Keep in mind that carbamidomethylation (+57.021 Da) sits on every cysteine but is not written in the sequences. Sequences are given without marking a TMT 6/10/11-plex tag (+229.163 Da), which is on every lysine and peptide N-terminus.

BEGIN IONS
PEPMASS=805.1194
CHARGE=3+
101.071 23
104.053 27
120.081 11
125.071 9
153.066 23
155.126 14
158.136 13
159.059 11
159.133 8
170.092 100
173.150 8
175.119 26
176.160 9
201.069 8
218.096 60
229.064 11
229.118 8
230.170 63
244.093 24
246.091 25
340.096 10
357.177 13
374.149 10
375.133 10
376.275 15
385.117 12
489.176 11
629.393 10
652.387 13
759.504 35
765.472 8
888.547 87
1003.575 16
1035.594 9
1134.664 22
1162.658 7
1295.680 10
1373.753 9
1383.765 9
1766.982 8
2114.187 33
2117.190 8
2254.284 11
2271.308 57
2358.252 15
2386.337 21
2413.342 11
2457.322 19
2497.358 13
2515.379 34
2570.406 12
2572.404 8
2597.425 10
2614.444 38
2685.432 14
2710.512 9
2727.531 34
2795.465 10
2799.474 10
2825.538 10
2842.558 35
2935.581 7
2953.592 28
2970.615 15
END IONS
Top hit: YVRPGGGFVPNFQLFEK (90%)
Modified residues: only the fixed ones
Elemental formula: C110[13C]8H175N25[15N]2O27
Calculated mass: 2412.3360 Da
Mass error: +0.2 ppm
Matched intensity: 14%
Cleavages seen: 5 of 16
Protein match: Glutathione peroxidase 3 (GPX3, P22352)
Protein positions: 121-137
Measured neutral mass: 2412.336 Da
Fragment assignments: immonium Q at 101.071 | immonium F at 120.081 | cleaved tag at 230.170 | y1 at 376.275 | y3 at 652.387 | y4 at 765.472 | a9 at 1134.664 | b9 at 1162.658 | b11 at 1373.753 | p at 2413.342

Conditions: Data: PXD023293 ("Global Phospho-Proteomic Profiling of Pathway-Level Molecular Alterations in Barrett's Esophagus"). Organism(s): Homo sapiens. Recorded for this sample: material: esophageal biopsy; multiplexed: Barrett's esophagus, paired adjacent normal and non-Barrett's control biopsies. Digestion: trypsin. Measurements were performed with Q Exactive HF-X as the instrument. Fragments with a clear isotope pattern were recalculated as singly charged ions.